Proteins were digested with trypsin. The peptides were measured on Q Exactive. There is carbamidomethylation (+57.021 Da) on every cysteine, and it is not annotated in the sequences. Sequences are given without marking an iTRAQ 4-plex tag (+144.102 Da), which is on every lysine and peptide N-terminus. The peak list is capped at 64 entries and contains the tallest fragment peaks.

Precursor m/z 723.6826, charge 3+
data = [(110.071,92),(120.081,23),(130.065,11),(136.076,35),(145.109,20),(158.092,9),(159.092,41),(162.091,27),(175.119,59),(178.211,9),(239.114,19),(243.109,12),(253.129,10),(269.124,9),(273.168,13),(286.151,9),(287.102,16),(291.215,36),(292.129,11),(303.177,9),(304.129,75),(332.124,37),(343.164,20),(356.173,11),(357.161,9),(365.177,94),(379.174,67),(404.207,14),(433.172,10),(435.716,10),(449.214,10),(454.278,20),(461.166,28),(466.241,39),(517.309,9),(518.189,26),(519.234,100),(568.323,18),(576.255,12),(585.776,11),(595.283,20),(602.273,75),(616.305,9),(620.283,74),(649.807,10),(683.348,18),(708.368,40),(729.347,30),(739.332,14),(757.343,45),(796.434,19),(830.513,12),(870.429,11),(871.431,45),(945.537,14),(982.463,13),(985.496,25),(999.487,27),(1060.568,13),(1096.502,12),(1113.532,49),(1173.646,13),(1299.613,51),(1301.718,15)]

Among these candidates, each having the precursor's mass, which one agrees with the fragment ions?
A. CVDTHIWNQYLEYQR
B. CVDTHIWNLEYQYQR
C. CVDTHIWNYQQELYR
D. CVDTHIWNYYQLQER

The peptide is CVDTHIWNQYLEYQR (A).

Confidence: secure, 99%
Annotation: y1 at 175.119, y2 at 303.177, y3 at 466.241, y4 at 595.283, y5 at 708.368, y6 at 871.431, y7 at 999.487, y8 at 1113.532, y9 at 1299.613, b2 at 404.207, b3 at 519.234, b4 at 620.283, b5 at 757.343, b5++ at 379.174, b6 at 870.429, b6++ at 435.716, b8++ at 585.776, b9++ at 649.807, y1-NH3 at 158.092, y2-NH3 at 286.151, y3-NH3 at 449.214, y7-NH3 at 982.463, y8-NH3 at 1096.502, b4-H2O at 602.273, b5-H2O at 739.332, a5 at 729.347, int. TH at 239.114, int. NQ at 243.109, int. QY at 292.129, imm(H) at 110.071, imm(Y) at 136.076, imm(W) at 159.092, intact tag at 145.109